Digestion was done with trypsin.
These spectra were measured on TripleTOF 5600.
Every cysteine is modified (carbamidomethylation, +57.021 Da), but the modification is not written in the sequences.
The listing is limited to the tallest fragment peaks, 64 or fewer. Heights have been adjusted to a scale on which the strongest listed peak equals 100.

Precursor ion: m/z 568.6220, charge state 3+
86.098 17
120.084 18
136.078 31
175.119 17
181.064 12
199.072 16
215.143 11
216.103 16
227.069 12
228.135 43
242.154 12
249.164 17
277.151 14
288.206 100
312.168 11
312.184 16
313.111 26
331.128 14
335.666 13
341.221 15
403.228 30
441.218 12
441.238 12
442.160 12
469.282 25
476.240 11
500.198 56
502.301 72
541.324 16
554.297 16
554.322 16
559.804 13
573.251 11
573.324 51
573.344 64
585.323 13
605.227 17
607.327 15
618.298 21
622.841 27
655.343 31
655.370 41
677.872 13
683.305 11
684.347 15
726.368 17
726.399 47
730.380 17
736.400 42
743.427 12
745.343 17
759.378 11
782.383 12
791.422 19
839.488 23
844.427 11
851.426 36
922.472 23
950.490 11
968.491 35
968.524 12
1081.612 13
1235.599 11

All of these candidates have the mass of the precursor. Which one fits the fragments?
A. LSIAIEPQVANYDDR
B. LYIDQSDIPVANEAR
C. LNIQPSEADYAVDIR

Best fit: C
Count the b and y ions that match: 1 for A, 2 for B and 13 for C.

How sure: 99%
Matched peaks: 86.098 -> imm. L/I, 136.078 -> imm. Y, 175.119 -> y1, 228.135 -> b2, 288.206 -> y2, 341.221 -> b3, 403.228 -> y3, 469.282 -> b4, 500.198 -> int(PSEAD), 502.301 -> y4, 573.344 -> y5, 618.298 -> y11(2+), 736.400 -> y6, 851.426 -> y7, 922.472 -> y8, 1235.599 -> y11